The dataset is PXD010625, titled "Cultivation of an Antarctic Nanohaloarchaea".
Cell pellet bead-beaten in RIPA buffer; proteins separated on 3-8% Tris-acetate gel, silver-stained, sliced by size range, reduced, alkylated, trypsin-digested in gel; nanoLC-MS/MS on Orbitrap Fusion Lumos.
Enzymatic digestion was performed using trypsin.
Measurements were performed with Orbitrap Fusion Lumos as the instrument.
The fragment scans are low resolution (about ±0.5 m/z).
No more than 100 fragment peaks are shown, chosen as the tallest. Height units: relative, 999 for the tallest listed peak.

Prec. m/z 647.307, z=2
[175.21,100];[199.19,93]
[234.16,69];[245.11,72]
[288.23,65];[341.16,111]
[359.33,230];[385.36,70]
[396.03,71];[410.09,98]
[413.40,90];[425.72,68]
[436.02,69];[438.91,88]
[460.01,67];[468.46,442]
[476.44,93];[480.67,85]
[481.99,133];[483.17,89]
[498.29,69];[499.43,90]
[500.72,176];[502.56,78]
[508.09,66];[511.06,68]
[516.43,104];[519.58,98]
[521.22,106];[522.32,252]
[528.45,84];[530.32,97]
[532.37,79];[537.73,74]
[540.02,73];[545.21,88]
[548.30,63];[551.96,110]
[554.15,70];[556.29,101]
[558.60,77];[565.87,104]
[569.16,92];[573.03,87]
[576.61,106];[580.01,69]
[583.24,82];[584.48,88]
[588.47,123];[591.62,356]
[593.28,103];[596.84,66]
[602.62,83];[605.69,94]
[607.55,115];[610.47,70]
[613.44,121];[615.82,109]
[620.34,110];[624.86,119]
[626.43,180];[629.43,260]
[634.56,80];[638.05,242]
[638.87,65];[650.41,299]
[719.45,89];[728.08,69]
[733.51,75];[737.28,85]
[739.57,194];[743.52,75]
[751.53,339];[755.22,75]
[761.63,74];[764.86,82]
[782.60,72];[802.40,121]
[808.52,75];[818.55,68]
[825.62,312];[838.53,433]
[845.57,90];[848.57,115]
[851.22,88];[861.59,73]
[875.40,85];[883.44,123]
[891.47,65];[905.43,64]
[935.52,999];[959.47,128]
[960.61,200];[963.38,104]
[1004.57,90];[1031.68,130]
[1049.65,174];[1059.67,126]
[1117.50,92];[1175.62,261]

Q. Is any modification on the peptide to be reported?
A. No, nothing to report.

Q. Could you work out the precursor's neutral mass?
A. 1292.599 Da, obtained as 2 × (m/z − 1.00728).

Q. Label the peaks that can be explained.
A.
175.21,y1 +R
288.23,y2 +L
359.33,y3 +A
522.32,y4 +Y
650.41,y5 +Q
751.53,y6 +T
838.53,y7 +S
935.52,y8 +P
468.46,y8^2
1049.65,y9 +N
245.11,b2 +ED
733.51,y6-H2O
341.16,b3-H2O

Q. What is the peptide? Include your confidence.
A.
#1 EDNPSTQYALR - 99%

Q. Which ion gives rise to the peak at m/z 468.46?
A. m/z 468.46 = y8^2; the last 8 residues (PSTQYALR), charge 2+.

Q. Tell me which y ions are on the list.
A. y1, y2, y3, y4, y5, y6, y7, y8 and y9.